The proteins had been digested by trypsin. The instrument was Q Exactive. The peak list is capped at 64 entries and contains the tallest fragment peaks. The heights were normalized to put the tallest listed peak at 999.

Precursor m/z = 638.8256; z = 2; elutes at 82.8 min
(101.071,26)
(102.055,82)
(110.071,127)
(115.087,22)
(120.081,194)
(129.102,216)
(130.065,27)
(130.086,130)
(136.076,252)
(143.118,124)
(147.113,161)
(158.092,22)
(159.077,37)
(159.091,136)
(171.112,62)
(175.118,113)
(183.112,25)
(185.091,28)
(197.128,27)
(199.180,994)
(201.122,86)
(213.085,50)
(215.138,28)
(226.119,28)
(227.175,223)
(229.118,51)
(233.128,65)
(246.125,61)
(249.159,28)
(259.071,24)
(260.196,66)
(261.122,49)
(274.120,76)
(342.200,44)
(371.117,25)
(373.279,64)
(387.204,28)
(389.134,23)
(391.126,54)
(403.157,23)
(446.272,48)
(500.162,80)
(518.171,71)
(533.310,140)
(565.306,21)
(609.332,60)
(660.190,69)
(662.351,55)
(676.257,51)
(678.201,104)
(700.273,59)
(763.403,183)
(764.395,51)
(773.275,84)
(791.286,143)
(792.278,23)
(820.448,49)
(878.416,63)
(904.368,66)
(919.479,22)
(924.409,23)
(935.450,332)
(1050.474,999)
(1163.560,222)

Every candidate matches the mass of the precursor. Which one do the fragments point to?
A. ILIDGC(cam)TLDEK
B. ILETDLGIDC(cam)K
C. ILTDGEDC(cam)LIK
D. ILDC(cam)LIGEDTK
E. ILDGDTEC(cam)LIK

ILDGDTEC(cam)LIK, listed as E. Counting the matched b and y ions gives 4 for A, 4 for B, 8 for C, 6 for D and 13 for E.

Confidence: 99%
Identified fragments: 147.113 is y1 | 260.196 is y2 | 373.279 is y3 | 533.310 is y4 | 662.351 is y5 | 763.403 is y6 | 878.416 is y7 | 935.450 is y8 | 1050.474 is y9 | 1163.560 is y10 | 227.175 is b2 | 342.200 is b3 | 904.368 is b8 | 129.102 is y1-H2O | 130.086 is y1-NH3 | 199.180 is a2 | 201.122 is int. LD-CO | 229.118 is int. LD | 246.125 is int. C(cam)L-CO | 274.120 is int. C(cam)L | 387.204 is int. C(cam)LI | 391.126 is int. TEC(cam) | 102.055 is immonium E